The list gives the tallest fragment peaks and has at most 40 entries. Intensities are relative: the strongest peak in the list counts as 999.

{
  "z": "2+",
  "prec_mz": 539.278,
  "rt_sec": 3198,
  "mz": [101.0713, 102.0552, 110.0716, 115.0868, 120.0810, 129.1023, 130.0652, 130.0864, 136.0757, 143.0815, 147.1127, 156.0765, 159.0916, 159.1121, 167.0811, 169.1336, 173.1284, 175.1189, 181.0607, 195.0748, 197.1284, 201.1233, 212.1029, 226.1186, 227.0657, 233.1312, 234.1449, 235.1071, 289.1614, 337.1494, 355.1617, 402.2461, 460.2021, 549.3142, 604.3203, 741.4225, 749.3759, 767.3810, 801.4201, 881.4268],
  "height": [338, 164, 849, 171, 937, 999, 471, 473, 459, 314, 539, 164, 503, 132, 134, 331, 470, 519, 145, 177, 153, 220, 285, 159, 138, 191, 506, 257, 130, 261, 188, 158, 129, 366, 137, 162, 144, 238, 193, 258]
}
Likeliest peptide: VPNW[+31.9898]FLNR
Certainty: 90%
PTMs: dioxidation on W4; Elemental formula: C50H72N14O13; Monoisotopic mass: 1076.5403 Da; Cleavages seen: 6 of 7; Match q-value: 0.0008; Observed mass: 1076.541 Da; Residues the ladder does not order: V1-P2
Marked peaks: 120.0810: imm(F), 159.0916: imm(W), 169.1336: a2, 175.1189: y1, 197.1284: b2, 289.1614: y2, 402.2461: y3, 549.3142: y4, 767.3810: y5, 881.4268: y6

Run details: The sample was obtained from Drosophila melanogaster. Digestion enzyme: trypsin. Acquisition: HCD on Q Exactive.